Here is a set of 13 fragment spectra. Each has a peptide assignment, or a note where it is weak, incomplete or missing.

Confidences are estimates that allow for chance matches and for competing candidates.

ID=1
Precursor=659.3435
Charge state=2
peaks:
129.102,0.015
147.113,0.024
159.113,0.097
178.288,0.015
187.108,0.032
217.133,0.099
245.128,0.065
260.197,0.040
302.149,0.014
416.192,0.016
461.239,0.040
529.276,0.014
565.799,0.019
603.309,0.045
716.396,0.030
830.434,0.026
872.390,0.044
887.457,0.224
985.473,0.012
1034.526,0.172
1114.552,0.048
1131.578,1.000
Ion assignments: y1 147.113, y2 260.197, y5 603.309, y6 716.396, y7 830.434, y8 887.457, y9 1034.526, y10 1131.578, b2 187.108, y1-H2O 129.102, y10-NH3 1114.552, a2 159.113, internal-PF-CO 217.133, internal-PF 245.128, internal-PFG 302.149, internal-PFGN 416.192, internal-PFGNI 529.276
Best match: SVPFGNINNN[Deamidated]LK
ID confidence: 35%
Not ruled out: SVPFGNIN[Deamidated]NNLK (prob. 30%); SVPFGNINN[Deamidated]NLK (prob. 30%)
Localization is not certain.
Measured neutral mass: 1316.672 Da

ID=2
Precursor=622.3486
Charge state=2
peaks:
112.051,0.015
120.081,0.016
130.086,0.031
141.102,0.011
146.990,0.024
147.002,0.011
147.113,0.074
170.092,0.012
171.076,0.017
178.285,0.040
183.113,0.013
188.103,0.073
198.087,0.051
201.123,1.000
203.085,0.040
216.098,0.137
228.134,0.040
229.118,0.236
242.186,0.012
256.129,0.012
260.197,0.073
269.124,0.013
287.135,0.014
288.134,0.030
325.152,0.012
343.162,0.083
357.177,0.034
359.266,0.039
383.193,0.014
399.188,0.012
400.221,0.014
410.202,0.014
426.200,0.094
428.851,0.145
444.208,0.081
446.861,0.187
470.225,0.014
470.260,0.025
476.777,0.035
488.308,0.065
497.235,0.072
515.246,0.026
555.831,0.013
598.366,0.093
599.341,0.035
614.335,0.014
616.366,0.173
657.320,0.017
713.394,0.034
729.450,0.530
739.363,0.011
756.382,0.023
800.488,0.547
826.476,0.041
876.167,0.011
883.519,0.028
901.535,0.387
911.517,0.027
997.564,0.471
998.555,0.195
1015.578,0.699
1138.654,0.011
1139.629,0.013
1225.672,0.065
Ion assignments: y1 147.113, y2 260.197, y3 359.266, y4 488.308, y5 616.366, y6 729.450, y7 800.488, y8 901.535, y9 1015.578, b2 229.118, b3 343.162, b4 444.208, b5 515.246, b7 756.382, y1-NH3 130.086, y2-H2O 242.186, y5-NH3 599.341, y8-H2O 883.519, y9-H2O 997.564, y9-NH3 998.555, y10-H2O++ 555.831, b3-H2O 325.152, b4-H2O 426.200, b5-H2O 497.235, b7-NH3 739.363, a2 201.123, internal-NT-CO 188.103, internal-NT-H2O 198.087, internal-NT 216.098, internal-IN 228.134, internal-NTA-H2O 269.124, internal-NTA 287.135, internal-QEV 357.177, internal-INTA 400.221, internal-LQEV 470.260
Best match: DINTALQEVLK
ID confidence: 99%
Measured neutral mass: 1242.683 Da
Specificity: one end was not made by the enzyme
Residues the ladder does not order: D1-I2

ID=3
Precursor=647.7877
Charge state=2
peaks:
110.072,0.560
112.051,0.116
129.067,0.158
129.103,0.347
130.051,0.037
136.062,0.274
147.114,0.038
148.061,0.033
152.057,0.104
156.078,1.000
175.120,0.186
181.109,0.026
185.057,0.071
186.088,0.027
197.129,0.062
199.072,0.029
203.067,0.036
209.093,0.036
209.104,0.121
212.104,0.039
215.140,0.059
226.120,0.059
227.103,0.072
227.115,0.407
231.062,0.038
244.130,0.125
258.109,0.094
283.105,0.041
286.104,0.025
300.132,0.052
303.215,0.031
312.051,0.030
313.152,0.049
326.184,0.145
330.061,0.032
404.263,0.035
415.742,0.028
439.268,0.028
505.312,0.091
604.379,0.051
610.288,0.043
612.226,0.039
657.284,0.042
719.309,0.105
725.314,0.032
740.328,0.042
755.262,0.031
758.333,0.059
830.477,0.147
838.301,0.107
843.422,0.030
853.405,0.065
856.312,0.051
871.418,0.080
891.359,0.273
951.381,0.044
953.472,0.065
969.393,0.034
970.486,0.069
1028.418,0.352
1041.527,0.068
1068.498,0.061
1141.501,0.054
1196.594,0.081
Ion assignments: y1 156.078, y2 227.115, y3 326.184, y4 439.268, b2 244.130, b6 755.262, b7 856.312, b8 969.393, y2-H2O 209.104, y9-H3PO4 953.472, y10-H3PO4 1068.498, b2-H2O 226.120, b2-NH3 227.103, b3-H3PO4 313.152, b6-H3PO4 657.284, b7-H3PO4 758.333, b7-H2O 838.301, b8-H3PO4 871.418, b8-H2O 951.381, b9-H3PO4 970.486, b10-H3PO4 1041.527, internal-TI-H2O 197.129, internal-TI 215.140, internal-EQ 258.109, immonium H 110.072
Best match: KDS[Phospho]SEQTIVAH
ID confidence: 70%
Not ruled out: KDSS[Phospho]EQTIVAH (prob. 25%)
Localization is not certain.
Measured neutral mass: 1293.561 Da

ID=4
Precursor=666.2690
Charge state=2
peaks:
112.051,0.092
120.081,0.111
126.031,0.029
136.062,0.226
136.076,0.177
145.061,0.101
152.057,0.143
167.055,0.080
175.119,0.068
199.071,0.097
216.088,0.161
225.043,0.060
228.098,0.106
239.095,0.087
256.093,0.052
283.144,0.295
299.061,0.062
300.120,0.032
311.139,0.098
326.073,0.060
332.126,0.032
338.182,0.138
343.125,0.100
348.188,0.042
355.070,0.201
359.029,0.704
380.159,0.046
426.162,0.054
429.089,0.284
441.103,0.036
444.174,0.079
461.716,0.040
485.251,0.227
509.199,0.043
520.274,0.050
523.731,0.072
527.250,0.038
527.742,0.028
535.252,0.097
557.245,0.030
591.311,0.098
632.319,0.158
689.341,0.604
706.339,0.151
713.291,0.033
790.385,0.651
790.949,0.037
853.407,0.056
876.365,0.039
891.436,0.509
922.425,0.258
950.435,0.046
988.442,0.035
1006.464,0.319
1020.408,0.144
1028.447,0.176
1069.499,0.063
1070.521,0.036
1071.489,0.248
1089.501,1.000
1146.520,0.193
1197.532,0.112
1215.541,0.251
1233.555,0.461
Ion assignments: y3 348.188, y5 520.274, y6 591.311, y7 706.339, y8 853.407, y9 1020.408, b2 311.139, y9-H3PO4 922.425, y9-H3PO4++ 461.716, y10-H3PO4 1069.499, y10-H3PO4++ 535.252, b3-H3PO4 380.159, b6-H3PO4 713.291, a2 283.144, immonium F 120.081, immonium Y 136.076
Best match: YFS[Phospho]FDATANSK as its M+1 isotope
ID confidence: 90%
Measured neutral mass: 1330.523 Da (M+1 peak)
Residues the ladder does not order: Y1-F2, T7-A8, N9-K11

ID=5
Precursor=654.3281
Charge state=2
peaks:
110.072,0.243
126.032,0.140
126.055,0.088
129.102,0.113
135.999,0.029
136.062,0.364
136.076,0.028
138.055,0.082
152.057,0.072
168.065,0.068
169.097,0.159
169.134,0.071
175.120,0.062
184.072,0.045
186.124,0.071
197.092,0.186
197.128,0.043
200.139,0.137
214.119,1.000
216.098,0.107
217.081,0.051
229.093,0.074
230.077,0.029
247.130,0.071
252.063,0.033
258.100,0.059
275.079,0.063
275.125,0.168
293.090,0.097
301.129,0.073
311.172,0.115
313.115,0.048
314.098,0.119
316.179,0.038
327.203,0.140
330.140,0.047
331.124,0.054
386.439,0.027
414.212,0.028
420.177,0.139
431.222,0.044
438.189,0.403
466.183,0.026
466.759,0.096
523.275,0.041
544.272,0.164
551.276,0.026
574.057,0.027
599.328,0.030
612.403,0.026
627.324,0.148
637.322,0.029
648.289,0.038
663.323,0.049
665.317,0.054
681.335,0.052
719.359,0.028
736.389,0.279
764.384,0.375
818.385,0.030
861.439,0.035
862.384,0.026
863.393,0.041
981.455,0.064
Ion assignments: y5 544.272, y6 681.335, y7 818.385, y8 981.455, b2 214.119, b3 327.203, b5 627.324, b6 764.384, b7 861.439, b7++ 431.222, y2-H2O 216.098, y2-NH3 217.081, y3-H2O 330.140, y3-NH3 331.124, y6-H2O 663.323, b2-NH3 197.092, a2 186.124, a5 599.328, a6 736.389, internal-PV-CO 169.134, internal-PV 197.128, internal-NN 229.093, internal-HH-CO 247.130, internal-HH 275.125, internal-YH 301.129, internal-PVN 311.172, internal-IYH 414.212, internal-YHH 438.189, internal-IYHH 551.276, immonium H 110.072, immonium Y 136.076
Best match: VNIYHHPVNNT
ID confidence: 99%
Measured neutral mass: 1306.642 Da
Specificity: one end was not made by the enzyme
Residues the ladder does not order: V1-N2, V8-T11

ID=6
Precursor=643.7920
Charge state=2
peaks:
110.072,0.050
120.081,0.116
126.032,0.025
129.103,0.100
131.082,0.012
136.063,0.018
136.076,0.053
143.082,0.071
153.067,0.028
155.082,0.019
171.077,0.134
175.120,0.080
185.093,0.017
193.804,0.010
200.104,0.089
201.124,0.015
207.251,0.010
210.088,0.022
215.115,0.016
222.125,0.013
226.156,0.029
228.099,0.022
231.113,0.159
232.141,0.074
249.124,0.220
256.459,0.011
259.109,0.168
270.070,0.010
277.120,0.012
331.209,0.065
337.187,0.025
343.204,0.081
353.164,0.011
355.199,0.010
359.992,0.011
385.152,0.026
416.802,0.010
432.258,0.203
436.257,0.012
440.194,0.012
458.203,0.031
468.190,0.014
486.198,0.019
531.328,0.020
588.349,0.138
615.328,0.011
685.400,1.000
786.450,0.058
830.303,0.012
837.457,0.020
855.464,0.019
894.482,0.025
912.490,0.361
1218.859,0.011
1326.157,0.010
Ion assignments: y1 175.120, y2 232.141, y3 331.209, y4 432.258, y5 531.328, y6 588.349, y7 685.400, y7++ 343.204, y8 786.450, b2 277.120, y2-NH3 215.115, y9-H3PO4 855.464, y10-H3PO4 912.490, b2-H2O 259.109, a2 249.124, internal-PG 155.082, internal-VT 201.124, internal-TPGV 355.199, immonium F 120.081
Best match: EFGS[Phospho]TPGVTVGR
ID confidence: 98%
Measured neutral mass: 1285.569 Da
Specificity: one end was not made by the enzyme
Residues the ladder does not order: E1-F2, G3-S4

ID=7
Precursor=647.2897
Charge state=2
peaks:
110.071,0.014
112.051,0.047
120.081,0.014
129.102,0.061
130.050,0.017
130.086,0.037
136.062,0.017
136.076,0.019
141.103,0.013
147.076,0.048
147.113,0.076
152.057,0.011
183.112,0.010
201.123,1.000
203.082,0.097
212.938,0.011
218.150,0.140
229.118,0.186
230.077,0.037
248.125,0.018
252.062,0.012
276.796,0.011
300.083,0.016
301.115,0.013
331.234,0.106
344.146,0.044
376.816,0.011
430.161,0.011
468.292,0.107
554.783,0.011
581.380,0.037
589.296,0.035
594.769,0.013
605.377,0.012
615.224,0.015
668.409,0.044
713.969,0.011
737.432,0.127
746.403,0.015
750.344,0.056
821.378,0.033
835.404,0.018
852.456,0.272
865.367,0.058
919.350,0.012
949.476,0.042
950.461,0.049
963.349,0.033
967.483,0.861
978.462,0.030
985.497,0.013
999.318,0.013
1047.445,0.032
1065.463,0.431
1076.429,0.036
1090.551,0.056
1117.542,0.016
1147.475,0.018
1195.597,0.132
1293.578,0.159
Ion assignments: y1 147.113, y2 218.150, y3 331.234, y4 468.292, y5 581.380, y6 668.409, y7 835.404, y9 1065.463, b2 229.118, b3 344.146, b8 963.349, b9 1076.429, b10 1147.475, y1-H2O 129.102, y1-NH3 130.086, y7-H3PO4 737.432, y8-H3PO4 852.456, y9-H3PO4 967.483, y9-H2O 1047.445, b6-H3PO4 615.224, b8-H3PO4 865.367, b9-H3PO4 978.462, a2 201.123, precursor 1293.578, immonium H 110.071
Best match: DIDDS[Phospho]SLHLAK
ID confidence: 95%
Measured neutral mass: 1292.565 Da
Specificity: one end was not made by the enzyme
Residues the ladder does not order: D1-I2

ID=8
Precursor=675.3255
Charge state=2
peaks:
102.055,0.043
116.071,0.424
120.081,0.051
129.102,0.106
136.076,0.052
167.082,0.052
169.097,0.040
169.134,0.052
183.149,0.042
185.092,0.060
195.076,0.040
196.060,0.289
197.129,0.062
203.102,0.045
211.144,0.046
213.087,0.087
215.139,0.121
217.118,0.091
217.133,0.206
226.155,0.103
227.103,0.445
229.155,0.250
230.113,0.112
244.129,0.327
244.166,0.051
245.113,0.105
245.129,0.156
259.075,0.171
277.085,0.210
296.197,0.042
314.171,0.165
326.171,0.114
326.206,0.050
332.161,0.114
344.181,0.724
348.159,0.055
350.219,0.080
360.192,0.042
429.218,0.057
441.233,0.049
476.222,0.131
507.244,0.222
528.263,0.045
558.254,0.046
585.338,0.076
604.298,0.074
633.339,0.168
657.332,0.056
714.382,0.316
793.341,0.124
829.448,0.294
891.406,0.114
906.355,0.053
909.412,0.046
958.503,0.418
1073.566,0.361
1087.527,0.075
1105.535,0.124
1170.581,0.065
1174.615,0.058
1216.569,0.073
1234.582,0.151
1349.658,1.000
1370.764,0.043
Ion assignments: y3 360.192, y7 829.448, y8 958.503, y9 1105.535, b2 244.129, y9-H2O 1087.527, b2-NH3 227.103, immonium E 102.055
Best match: KDM[Oxidation]ELNEINAR as its M+1 isotope
ID confidence: 30%
Measured neutral mass: 1348.636 Da (M+1 peak)

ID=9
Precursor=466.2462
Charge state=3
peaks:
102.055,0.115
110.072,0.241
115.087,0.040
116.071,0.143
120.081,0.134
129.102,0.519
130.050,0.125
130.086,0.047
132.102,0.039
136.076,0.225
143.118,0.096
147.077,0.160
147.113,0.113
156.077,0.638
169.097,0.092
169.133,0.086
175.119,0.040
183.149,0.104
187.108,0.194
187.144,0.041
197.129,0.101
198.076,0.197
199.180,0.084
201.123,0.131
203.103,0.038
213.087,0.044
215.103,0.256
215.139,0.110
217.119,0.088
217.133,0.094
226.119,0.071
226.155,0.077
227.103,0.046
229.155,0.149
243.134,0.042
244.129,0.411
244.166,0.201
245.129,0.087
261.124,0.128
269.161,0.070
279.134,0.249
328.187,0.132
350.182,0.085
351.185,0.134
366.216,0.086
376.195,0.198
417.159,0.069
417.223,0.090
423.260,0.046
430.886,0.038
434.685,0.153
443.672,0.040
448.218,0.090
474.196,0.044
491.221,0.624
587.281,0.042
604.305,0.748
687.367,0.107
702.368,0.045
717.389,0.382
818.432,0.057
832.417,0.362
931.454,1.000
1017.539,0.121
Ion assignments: y1 175.119, y3 376.195, y4 491.221, y5 604.305, y6 717.389, b2 243.134, b4++ 226.119, y4-NH3 474.196, y5-NH3 587.281, a1 102.055, a2 215.139, immonium H 110.072
Best match: ELHADLLLDSNR as its M+1 isotope
ID confidence: 98%
Measured neutral mass: 1395.717 Da (M+1 peak)
Residues the ladder does not order: E1-L2, H3-A4, D5-L6, S10-N11

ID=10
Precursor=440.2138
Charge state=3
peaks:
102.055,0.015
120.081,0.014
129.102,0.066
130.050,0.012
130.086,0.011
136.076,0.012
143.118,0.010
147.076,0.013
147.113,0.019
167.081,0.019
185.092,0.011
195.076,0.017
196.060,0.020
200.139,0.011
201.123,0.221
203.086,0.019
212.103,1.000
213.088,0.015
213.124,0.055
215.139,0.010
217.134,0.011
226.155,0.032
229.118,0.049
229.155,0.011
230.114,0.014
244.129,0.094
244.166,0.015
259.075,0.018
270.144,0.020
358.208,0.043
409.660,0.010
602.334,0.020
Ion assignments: y1 147.113, y2 244.166, b2 244.129, b4++ 230.114, y1-H2O 129.102, y1-NH3 130.086, y2-H2O 226.155, immonium E 102.055
Best match: KDNTEQM[Oxidation]NPPK as its M+1 isotope
ID confidence: 50%
Measured neutral mass: 1317.620 Da (M+1 peak)

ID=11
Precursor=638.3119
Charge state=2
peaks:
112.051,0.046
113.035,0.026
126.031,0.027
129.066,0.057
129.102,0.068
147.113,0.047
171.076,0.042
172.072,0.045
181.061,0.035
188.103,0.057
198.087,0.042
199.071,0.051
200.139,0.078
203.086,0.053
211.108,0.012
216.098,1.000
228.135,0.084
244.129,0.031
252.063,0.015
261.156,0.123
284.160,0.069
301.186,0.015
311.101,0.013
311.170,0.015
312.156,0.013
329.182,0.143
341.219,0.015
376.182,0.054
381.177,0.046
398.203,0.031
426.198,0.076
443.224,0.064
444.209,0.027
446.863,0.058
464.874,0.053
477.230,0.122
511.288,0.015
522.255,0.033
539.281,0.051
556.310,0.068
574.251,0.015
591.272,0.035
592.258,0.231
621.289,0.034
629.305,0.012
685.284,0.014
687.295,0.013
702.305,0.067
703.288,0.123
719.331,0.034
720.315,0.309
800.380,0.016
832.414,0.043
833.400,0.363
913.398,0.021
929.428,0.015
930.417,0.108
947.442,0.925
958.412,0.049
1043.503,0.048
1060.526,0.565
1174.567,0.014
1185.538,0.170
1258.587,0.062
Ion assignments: y1 147.113, y2 261.156, y3 376.182, y4 477.230, y5 592.258, y6 720.315, y7 833.400, y8 947.442, y9 1060.526, y10 1174.567, b2 216.098, b3 329.182, b4 443.224, b5 556.310, y1-H2O 129.102, y2-NH3 244.129, y5-H2O 574.251, y6-H2O 702.305, y6-NH3 703.288, y8-H2O 929.428, y8-NH3 930.417, y9-NH3 1043.503, y9-NH3++ 522.255, b2-H2O 198.087, b2-NH3 199.071, b3-H2O 311.170, b3-NH3 312.156, b4-NH3 426.198, b5-NH3 539.281, a2 188.103, a3 301.186, precursor-H2O++ 629.305, internal-NI-CO 200.139, internal-NI 228.135, internal-INL 341.219
Best match: TNINLQDTN[Deamidated]NK
ID confidence: 98%
Measured neutral mass: 1274.609 Da
Residues the ladder does not order: none

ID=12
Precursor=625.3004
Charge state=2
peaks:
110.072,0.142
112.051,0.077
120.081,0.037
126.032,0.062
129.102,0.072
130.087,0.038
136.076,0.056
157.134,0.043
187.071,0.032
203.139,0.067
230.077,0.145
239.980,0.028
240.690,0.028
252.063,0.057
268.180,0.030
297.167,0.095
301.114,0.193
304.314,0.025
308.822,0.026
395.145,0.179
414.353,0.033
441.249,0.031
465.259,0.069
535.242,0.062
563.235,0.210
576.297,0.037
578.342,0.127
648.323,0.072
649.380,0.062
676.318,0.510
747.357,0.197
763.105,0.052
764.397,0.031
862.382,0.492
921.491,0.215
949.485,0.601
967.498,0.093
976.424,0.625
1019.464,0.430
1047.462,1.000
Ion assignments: y2 203.139, b3 395.145, b5 563.235, b6 676.318, b7 747.357, b8 862.382, b9 976.424, b10 1047.462, b3-H3PO4 297.167, b5-H3PO4 465.259, b6-H3PO4 578.342, b7-H3PO4 649.380, b10-H3PO4 949.485, a5 535.242, a6 648.323, a10 1019.464, internal-AD 187.071, internal-DN 230.077, internal-ADN 301.114
Best match: ARS[Phospho]PALADNAIA
ID confidence: 99%
Measured neutral mass: 1248.586 Da
Specificity: one end was not made by the enzyme
Residues the ladder does not order: A1-S3, P4-A5, I11-A12

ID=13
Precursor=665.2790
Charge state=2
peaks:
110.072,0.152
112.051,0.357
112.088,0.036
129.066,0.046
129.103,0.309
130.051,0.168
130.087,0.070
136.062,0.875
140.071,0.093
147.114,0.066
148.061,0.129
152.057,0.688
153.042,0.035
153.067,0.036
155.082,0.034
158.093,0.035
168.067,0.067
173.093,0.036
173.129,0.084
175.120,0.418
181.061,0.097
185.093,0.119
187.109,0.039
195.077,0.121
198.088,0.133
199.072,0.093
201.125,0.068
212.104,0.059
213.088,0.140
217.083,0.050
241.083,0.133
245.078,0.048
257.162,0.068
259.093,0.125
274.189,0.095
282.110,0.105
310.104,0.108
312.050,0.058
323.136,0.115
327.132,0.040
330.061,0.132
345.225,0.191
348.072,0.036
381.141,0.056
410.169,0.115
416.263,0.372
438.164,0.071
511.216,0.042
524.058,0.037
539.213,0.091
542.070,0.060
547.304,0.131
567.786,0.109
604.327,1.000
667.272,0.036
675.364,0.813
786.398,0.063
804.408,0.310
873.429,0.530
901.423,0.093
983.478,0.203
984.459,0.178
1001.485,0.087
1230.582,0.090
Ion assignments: y1 175.120, y2 274.189, y3 345.225, y4 416.263, y5 547.304, y6 604.327, y7 675.364, y8 804.408, y1-NH3 158.093, y2-NH3 257.162, y8-H2O 786.398, y9-H3PO4 873.429, y10-H3PO4 1001.485, b2-H2O 213.088, internal-AG 129.066, immonium R-NH3 112.088
Best match: ETQS[Phospho]EAGMAAVR
ID confidence: 98%
Measured neutral mass: 1328.543 Da
Specificity: one end was not made by the enzyme
Residues the ladder does not order: E1-S4

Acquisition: The sample was taken from Exaiptasia diaphana. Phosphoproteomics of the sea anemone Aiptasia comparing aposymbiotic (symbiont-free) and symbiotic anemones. Enzymatic digestion was performed using trypsin. Multiply charged fragments may be listed at their singly charged m/z, since the data were charge-deconvoluted.